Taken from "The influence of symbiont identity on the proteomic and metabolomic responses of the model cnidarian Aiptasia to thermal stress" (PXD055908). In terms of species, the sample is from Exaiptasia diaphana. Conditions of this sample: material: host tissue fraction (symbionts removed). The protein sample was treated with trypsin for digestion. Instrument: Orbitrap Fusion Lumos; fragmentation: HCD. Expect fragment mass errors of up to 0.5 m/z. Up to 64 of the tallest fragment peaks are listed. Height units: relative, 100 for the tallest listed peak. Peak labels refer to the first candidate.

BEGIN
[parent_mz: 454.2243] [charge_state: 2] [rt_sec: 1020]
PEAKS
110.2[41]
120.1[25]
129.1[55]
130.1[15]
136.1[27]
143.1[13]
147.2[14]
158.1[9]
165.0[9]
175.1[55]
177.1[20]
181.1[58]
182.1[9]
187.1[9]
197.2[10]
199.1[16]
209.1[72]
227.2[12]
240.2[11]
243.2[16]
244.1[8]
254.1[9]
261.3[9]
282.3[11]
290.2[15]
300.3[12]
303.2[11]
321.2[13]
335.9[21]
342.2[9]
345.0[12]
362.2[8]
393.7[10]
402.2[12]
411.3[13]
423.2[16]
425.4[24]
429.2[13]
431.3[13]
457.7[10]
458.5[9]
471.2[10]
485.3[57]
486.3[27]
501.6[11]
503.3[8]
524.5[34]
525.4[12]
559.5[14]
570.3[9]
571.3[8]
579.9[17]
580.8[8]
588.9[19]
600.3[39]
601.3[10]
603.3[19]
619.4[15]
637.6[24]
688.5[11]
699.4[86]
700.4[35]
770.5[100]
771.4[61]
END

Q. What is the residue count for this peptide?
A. 7 residues in total.

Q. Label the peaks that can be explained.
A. 175.1 = y1, 485.3 = y3, 600.3 = y4, 699.4 = y5, 770.5 = y6, 209.1 = b2, 423.2 = b4, 570.3 = b5, 158.1 = y1-NH3, 321.2 = y2-NH3, 290.2 = b3-H2O, 181.1 = a2, 120.1 = imm F, 136.1 = imm Y, 601.3 = y4 isotope, 700.4 = y5 isotope, 771.4 = y6 isotope

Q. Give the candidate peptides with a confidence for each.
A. HAVDFYR, 99%

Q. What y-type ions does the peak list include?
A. y1, y3, y4, y5 and y6.

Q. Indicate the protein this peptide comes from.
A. UspA domain-containing protein (A0A913WZU0), residues 19 to 25.

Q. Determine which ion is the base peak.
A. m/z 770.5: y6, the last 6 residues (AVDFYR), charge 1+.